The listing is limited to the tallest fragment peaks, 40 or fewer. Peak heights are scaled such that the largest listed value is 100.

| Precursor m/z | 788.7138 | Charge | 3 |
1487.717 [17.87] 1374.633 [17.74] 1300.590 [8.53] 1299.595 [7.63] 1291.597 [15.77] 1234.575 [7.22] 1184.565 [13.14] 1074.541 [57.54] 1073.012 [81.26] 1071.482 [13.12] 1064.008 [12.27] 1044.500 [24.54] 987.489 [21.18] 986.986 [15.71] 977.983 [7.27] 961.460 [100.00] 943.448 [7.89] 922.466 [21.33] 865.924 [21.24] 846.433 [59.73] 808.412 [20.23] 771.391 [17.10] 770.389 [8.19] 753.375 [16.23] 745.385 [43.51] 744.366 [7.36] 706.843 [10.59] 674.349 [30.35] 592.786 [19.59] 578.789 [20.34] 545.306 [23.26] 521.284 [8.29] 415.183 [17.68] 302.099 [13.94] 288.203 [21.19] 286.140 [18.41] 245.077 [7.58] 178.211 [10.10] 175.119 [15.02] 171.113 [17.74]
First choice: [+42.0106]-IGDELDKIM[+15.9949]GC[+57.0215]IDTAEQEIR
Reliability: medium
Could also be: IGDELDK[+42.0106]IM[+15.9949]GC[+57.0215]IDTAEQEIR (very low)
The doubt is over which residue is modified.
Observed mass: 2363.120 Da
Peaks accounted for, assuming the first: y1 175.119; int(DE) 245.077; y2 288.203; int(GDE) 302.099; int(GDEL) 415.183; y4 545.306; y5 674.349; y6 745.385; y7 846.433; y8-H2O 943.448; y8 961.460; y9 1074.541; y10 1234.575; y11 1291.597; y12-CH4SO 1374.633; y13-CH4SO 1487.717

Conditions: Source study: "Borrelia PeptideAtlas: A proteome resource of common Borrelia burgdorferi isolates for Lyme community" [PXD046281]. Species: Borreliella burgdorferi. Sample conditions: run type: fraction series; strain: B31-5A4; extract: total proteome, high pH reversed-phase fractionation; fraction: fraction 13.